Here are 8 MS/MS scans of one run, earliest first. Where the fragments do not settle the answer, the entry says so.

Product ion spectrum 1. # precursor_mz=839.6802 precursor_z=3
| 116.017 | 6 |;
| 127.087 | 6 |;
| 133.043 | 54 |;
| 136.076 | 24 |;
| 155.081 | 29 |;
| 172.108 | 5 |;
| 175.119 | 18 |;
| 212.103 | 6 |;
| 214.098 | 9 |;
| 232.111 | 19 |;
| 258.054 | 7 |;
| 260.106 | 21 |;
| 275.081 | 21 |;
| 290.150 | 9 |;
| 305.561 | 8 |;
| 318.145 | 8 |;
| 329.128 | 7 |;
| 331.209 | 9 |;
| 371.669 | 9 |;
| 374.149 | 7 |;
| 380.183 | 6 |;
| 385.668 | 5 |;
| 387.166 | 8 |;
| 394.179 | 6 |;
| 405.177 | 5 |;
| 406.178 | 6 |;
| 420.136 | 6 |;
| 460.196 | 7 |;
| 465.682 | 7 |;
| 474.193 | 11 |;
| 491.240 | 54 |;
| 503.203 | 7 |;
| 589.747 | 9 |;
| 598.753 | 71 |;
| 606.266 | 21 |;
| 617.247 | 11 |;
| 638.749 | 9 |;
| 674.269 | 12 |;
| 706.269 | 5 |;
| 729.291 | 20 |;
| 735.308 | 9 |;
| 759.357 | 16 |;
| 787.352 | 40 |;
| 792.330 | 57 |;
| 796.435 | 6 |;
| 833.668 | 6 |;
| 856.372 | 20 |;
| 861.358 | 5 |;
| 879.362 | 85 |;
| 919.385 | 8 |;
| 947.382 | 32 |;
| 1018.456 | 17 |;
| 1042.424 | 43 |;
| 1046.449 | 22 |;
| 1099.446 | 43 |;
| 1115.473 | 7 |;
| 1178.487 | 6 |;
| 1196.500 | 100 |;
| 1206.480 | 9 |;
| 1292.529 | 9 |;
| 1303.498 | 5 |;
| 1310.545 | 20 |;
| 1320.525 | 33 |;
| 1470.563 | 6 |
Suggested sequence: GRC[+57.0215]ENGLC[+57.0215]VC[+57.0215]NPGYSGEDC[+57.0215]GVR picked at isotope +1
Probability correct: 0.99
Could also be: none found
Modified residues: carbamidomethylation on C3, carbamidomethylation on C8, carbamidomethylation on C10 and carbamidomethylation on C19; Precursor neutral mass: 2516.019 Da (M+1 peak)
Interpreted peaks: 127.087 int(PG-CO); 133.043 imm C(cam); 136.076 imm Y; 155.081 int(PG); 175.119 y1; 212.103 int(NP); 232.111 int(C[+57.0215]V-CO); 260.106 int(C[+57.0215]V); 275.081 int(C[+57.0215]N); 318.145 int(PGY); 329.128 b6-NH3++; 331.209 y3; 374.149 int(VC[+57.0215]N); 385.668 b7-NH3++; 394.179 b7++; 405.177 int(PGYS); 420.136 int(C[+57.0215]VC[+57.0215]); 465.682 b8-NH3++; 474.193 b8++; 491.240 y4; 503.203 b4; 589.747 y11-H2O++; 598.753 y11++; 606.266 y5; 617.247 b5; 674.269 b6; 729.291 b13-NH3++; 735.308 y6; 759.357 a7; 787.352 b7; 792.330 y7; 833.668 parent-NH3+++; 861.358 y8-H2O; 879.362 y8; 919.385 a8; 947.382 b8; 1018.456 a9; 1042.424 y9; 1046.449 b9; 1099.446 y10; 1178.487 y11-H2O; 1196.500 y11; 1206.480 b10; 1292.529 y12-H2O; 1303.498 b11-NH3; 1310.545 y12; 1320.525 b11; 1470.563 y13

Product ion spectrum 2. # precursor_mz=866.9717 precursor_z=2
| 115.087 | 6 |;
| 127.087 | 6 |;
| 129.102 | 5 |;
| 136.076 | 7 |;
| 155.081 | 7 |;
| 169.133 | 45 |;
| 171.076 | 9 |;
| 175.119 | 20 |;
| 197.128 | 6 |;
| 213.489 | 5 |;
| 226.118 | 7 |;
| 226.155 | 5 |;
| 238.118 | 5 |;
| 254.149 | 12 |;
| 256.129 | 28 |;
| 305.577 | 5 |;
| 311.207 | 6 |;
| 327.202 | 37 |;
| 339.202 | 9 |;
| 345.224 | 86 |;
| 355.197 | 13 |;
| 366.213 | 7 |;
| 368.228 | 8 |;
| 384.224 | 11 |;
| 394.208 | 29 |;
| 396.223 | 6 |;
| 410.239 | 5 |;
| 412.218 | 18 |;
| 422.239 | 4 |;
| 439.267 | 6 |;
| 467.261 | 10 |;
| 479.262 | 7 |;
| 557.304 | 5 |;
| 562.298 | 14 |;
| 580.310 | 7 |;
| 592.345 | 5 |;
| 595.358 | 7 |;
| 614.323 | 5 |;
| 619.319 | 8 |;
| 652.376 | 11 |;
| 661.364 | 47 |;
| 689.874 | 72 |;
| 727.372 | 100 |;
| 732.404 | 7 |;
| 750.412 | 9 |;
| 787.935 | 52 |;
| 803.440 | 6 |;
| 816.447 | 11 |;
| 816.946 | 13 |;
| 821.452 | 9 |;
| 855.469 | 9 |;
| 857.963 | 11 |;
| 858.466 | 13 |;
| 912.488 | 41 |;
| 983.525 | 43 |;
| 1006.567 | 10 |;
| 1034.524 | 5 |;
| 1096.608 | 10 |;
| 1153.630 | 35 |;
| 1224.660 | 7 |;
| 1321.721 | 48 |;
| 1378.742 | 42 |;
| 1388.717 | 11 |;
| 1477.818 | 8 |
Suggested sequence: TGPVGPAGLAGKP[+15.9949]GPDGLR
Probability correct: 0.90
Could also be: none found
Modified residues: oxidation on P13; Precursor mass error: +1.2 ppm; Protein match: Collagen alpha-2(XI) chain (Col11a2, Q64739); Precursor neutral mass: 1731.929 Da
Interpreted peaks: 127.087 int(GP-CO); 155.081 int(GP); 169.133 int(PV-CO); 171.076 int(P[+15.9949]G); 175.119 y1; 197.128 int(PV); 226.118 int(GPA); 238.118 b3-H2O; 254.149 int(GPV); 256.129 b3; 327.202 a4; 339.202 int(PAGL); 345.224 y3; 355.197 b4; 384.224 a5; 394.208 b5-H2O; 396.223 int(KP[+15.9949]GP); 410.239 int(PAGLA); 412.218 b5; 422.239 int(PVGPA); 467.261 int(PAGLAG); 479.262 int(PVGPAG); 557.304 y5; 562.298 b7-H2O; 580.310 b7; 614.323 y6; 619.319 b8-H2O; 661.364 y14++; 689.874 y15++; 727.372 y7; 732.404 b9-H2O; 750.412 b9; 787.935 y17++; 803.440 b10-H2O; 816.447 y18++; 816.946 y18++ M+1; 821.452 b10; 855.469 y8; 857.963 parent-H2O++; 858.466 parent-H2O++ M+1; 912.488 y9; 983.525 y10; 1006.567 b12; 1096.608 y11; 1153.630 y12; 1224.660 y13; 1321.721 y14; 1378.742 y15; 1388.717 b16; 1477.818 y16

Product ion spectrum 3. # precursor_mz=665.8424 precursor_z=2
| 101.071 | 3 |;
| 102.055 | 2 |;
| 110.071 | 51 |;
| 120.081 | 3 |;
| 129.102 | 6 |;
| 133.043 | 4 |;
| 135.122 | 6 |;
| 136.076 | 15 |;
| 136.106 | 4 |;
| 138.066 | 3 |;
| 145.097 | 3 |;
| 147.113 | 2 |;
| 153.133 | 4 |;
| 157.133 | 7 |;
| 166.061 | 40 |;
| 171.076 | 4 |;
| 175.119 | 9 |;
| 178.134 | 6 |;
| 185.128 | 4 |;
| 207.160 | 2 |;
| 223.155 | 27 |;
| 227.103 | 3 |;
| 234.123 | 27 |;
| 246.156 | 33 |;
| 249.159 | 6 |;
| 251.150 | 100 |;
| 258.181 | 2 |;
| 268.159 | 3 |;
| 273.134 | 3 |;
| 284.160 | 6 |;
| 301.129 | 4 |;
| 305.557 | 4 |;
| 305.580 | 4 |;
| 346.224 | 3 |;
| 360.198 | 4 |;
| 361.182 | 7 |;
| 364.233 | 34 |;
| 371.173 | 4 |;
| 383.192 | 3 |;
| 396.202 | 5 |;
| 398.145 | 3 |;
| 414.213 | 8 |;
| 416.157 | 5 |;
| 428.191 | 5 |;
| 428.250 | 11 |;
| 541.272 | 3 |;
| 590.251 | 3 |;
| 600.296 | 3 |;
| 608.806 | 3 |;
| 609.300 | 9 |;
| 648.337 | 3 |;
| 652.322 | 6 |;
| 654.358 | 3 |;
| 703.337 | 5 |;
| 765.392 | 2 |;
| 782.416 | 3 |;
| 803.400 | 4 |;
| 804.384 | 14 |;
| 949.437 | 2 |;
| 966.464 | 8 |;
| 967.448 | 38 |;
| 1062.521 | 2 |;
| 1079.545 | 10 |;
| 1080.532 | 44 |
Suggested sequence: IHLYTLNDN[+0.9840]AR
Probability correct: 0.80
Could also be: IHLYTLN[+0.9840]DNAR (confidence 0.20)
Protein match: Fibronectin (Fn1, P11276); Precursor neutral mass: 1329.670 Da
Interpreted peaks for the leading candidate: 110.071 imm H; 136.076 imm Y; 175.119 y1; 223.155 a2; 246.156 y2; 251.150 b2; 346.224 b3-H2O; 361.182 y3; 364.233 b3; 414.213 int(HLY); 590.251 y5; 600.296 y10-H2O++; 609.300 y10++; 703.337 y6; 804.384 y7; 949.437 y8-H2O; 967.448 y8; 1062.521 y9-H2O; 1080.532 y9

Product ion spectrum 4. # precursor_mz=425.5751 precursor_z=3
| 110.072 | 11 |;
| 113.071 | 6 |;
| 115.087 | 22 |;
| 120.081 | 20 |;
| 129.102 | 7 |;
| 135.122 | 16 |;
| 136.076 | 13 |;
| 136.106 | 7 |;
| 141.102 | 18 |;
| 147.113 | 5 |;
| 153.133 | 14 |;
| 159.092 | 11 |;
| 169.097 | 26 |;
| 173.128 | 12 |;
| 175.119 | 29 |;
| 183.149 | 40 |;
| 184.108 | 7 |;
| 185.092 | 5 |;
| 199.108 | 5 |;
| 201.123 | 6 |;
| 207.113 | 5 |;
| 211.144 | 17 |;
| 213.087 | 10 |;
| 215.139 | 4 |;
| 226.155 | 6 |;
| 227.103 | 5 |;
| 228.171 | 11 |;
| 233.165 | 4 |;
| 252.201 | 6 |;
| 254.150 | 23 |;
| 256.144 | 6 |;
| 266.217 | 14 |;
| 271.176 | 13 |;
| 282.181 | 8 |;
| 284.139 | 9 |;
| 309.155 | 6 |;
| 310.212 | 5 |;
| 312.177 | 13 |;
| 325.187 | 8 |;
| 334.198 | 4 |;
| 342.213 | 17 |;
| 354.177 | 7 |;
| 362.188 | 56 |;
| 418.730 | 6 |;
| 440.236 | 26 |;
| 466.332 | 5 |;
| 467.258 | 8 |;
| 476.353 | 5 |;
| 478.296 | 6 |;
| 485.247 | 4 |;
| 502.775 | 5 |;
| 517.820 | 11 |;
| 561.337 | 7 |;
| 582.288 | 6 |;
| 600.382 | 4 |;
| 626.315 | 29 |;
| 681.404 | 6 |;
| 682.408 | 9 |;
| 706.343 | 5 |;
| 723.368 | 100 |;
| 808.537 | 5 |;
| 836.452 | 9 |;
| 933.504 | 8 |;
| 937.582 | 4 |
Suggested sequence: LR[+0.9840]APLPWQHR
Probability correct: 0.90
Could also be: none found
Modified residues: citrullination on R2; Precursor mass error: -0.7 ppm; Protein match: Basement membrane-specific heparan sulfate proteoglycan core protein (Hspg2, Q05793); Precursor neutral mass: 1273.703 Da
Interpreted peaks: 110.072 imm H; 141.102 int(AP-CO); 159.092 imm W; 169.097 int(AP); 175.119 y1; 183.149 int(PL-CO); 211.144 int(PL); 254.150 b2-NH3; 256.144 int(PW-CO); 271.176 b2; 282.181 int(APL); 284.139 int(PW); 312.177 y2; 325.187 b3-NH3; 342.213 b3; 362.188 y5++; 418.730 y6++; 440.236 y3; 467.258 y7++; 502.775 y8++; 626.315 y4; 706.343 y5-NH3; 723.368 y5; 836.452 y6; 933.504 y7

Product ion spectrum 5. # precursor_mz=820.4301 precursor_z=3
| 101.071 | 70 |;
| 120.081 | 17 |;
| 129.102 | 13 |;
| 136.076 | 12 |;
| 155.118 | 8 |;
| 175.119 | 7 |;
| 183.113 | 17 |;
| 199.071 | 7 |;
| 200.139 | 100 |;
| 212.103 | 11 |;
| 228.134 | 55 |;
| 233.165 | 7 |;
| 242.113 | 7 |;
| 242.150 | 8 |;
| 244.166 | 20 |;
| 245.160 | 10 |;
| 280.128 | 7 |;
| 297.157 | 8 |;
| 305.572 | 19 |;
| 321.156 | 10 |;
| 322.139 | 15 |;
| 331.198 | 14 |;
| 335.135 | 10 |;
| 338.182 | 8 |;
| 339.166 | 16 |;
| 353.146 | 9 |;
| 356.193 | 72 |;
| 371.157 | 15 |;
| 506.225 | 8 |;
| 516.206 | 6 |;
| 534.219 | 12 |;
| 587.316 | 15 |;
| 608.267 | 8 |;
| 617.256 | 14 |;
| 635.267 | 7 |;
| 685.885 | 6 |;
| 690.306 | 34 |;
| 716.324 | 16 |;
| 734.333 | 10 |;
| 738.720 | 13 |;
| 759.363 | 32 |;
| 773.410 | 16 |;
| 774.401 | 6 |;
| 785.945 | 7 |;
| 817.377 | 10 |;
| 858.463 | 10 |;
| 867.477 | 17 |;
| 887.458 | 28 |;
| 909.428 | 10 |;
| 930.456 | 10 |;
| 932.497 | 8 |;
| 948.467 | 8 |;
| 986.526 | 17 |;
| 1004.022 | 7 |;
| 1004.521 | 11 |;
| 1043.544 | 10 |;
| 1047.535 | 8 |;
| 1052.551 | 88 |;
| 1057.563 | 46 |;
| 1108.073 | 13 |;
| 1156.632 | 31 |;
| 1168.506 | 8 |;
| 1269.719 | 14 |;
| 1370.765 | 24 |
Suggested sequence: NLQPGSEYTVTLVAVKGN[+0.9840]QQSPK
Probability correct: 0.85
Could also be: NLQPGSEYTVTLVAVKGNQQ[+0.9840]SPK (confidence 0.05); NLQPGSEYTVTLVAVKGNQ[+0.9840]QSPK (confidence 0.05)
Modified residues: deamidation on N18; Precursor mass error: -0.8 ppm; Protein match: Fibronectin (Fn1, P11276); Precursor neutral mass: 2458.268 Da
Interpreted peaks for the leading candidate: 101.071 imm Q; 129.102 y1-H2O; 136.076 imm Y; 200.139 a2; 228.134 b2; 242.113 int(PGS); 242.150 int(LQ); 244.166 y2; 331.198 y3; 338.182 b3-H2O; 339.166 b3-NH3; 356.193 b3; 371.157 int(PGSE); 534.219 int(PGSEY); 587.316 y5; 635.267 int(PGSEYT); 685.885 y13++; 759.363 y7; 785.945 y15++; 858.463 y16-H2O++; 867.477 y16++; 887.458 y8; 986.526 y9; 1004.022 y19++; 1004.521 y19++ M+1; 1043.544 y20-H2O++; 1052.551 y20++; 1057.563 y10; 1108.073 y21-NH3++; 1156.632 y11; 1269.719 y12; 1370.765 y13

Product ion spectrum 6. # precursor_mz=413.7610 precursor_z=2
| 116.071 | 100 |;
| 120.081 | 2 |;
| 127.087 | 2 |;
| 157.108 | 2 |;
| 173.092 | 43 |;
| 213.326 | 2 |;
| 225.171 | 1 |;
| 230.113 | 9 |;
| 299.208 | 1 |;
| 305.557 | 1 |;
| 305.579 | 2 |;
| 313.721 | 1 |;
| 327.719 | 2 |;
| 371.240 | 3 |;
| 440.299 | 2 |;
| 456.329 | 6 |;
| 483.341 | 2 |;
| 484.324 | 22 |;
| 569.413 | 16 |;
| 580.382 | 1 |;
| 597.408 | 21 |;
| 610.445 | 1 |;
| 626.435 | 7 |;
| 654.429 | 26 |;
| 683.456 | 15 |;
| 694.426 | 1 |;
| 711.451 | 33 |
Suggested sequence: RLTLLGGP
Probability correct: 0.99
Could also be: none found
Modified residues: none; Precursor mass error: +0.3 ppm; Protein match: Collagen alpha-3(VI) chain (Col6a3, E9PWQ3); Precursor neutral mass: 825.507 Da
Interpreted peaks: 116.071 y1; 173.092 y2; 230.113 y3; 299.208 b5++; 327.719 b6++; 371.240 b3; 456.329 a4; 484.324 b4; 569.413 a5; 580.382 b5-NH3; 597.408 b5; 626.435 a6; 654.429 b6; 683.456 a7; 694.426 b7-NH3; 711.451 b7

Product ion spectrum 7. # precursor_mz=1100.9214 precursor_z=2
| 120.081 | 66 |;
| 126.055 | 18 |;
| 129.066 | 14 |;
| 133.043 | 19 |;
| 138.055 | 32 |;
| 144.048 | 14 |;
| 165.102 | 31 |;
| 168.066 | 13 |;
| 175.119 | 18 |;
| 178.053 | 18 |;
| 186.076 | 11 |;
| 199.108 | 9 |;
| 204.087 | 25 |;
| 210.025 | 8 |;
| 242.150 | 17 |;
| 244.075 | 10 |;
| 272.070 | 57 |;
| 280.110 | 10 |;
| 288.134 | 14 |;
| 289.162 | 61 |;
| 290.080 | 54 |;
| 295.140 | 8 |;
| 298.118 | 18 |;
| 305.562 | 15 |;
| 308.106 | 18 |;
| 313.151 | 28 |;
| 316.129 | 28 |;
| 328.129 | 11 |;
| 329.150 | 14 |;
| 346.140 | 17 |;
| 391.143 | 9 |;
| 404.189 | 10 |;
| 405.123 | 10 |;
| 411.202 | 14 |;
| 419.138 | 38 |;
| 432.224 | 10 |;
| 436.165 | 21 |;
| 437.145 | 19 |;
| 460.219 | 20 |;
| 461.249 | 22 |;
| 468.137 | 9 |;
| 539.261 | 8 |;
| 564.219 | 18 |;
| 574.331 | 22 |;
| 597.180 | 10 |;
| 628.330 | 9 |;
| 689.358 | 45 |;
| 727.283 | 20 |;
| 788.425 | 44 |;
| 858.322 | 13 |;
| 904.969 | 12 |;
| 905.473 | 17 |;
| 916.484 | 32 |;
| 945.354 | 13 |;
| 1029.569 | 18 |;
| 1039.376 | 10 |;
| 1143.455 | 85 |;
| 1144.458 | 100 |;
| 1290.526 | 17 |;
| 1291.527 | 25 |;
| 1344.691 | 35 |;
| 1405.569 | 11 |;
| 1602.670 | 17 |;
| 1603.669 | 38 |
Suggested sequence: EC[+57.0215]FC[+57.0215]PTN[+0.9840]FPTSMYC[+57.0215]DNR picked at isotope +1
Probability correct: 0.85
Could also be: other (confidence 0.15)
Modified residues: carbamidomethylation on C2, carbamidomethylation on C4, deamidation on N7 and carbamidomethylation on C14; Protein match: Osteomodulin (Omd, O35103); Precursor neutral mass: 2199.828 Da (M+1 peak)
Interpreted peaks: 120.081 imm F; 133.043 imm C(cam); 175.119 y1; 272.070 b2-H2O; 289.162 y2; 290.080 b2; 404.189 y3; 419.138 b3-H2O; 437.145 b3; 468.137 int(C[+57.0215]FC[+57.0215]); 564.219 y4; 597.180 b4; 727.283 y5; 858.322 y6; 945.354 y7; 1143.455 y9; 1144.458 y9 M+1; 1290.526 y10; 1291.527 y10 M+1

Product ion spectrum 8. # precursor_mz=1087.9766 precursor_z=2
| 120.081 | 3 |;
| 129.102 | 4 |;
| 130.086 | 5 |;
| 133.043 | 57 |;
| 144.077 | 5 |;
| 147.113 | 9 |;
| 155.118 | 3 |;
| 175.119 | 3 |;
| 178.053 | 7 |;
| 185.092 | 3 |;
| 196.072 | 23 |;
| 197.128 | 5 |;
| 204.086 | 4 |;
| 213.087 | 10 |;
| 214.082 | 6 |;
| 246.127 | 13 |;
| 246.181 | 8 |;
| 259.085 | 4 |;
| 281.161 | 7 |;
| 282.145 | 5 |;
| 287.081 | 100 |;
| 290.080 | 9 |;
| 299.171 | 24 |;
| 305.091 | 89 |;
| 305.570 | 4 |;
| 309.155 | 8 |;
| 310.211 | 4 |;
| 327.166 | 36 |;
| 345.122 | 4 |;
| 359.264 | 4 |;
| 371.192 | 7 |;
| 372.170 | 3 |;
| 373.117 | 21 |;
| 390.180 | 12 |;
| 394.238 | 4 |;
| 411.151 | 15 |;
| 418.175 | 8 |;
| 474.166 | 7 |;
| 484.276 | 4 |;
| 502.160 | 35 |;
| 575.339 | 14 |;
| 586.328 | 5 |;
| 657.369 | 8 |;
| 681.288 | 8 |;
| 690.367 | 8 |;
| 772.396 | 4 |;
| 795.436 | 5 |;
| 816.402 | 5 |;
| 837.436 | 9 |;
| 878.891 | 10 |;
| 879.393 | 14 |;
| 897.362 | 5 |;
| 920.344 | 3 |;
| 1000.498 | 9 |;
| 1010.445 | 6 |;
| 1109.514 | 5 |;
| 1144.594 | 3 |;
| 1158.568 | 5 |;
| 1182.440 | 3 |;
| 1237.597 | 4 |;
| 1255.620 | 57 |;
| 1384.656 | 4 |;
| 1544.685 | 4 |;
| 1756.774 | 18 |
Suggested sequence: GSC[+57.0215]IPDC[+57.0215]EPGTYFDSELVK picked at isotope +1
Probability correct: 0.99
Could also be: none found
Modified residues: carbamidomethylation on C3 and carbamidomethylation on C7; Protein match: Proprotein convertase subtilisin/kexin type 6 (Pcsk6, F6XJP7); Precursor neutral mass: 2173.939 Da (M+1 peak)
Interpreted peaks: 120.081 imm F; 129.102 y1-H2O; 130.086 y1-NH3; 133.043 imm C(cam); 147.113 y1; 185.092 int(PD-CO); 213.087 int(PD); 246.181 y2; 287.081 b3-H2O; 290.080 int(C[+57.0215]E); 305.091 b3; 359.264 y3; 373.117 int(PDC[+57.0215]); 390.180 a4; 418.175 b4; 502.160 int(PDC[+57.0215]E); 575.339 y5; 681.288 int(PGTYFD); 690.367 y6; 837.436 y7; 878.891 y15++; 879.393 y15++ M+1; 1000.498 y8; 1158.568 y10; 1255.620 y11; 1384.656 y12; 1544.685 y13; 1756.774 y15

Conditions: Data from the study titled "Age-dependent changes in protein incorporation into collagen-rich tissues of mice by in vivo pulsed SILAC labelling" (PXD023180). Origin (species): Mus musculus. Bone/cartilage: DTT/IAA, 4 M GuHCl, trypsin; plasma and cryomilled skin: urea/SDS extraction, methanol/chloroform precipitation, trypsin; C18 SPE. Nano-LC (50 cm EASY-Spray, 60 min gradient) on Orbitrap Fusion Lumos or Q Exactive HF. Experimental condition: treatment: pulsed SILAC heavy lysine diet. Digestion enzyme: trypsin. The experiment used HCD for fragmentation.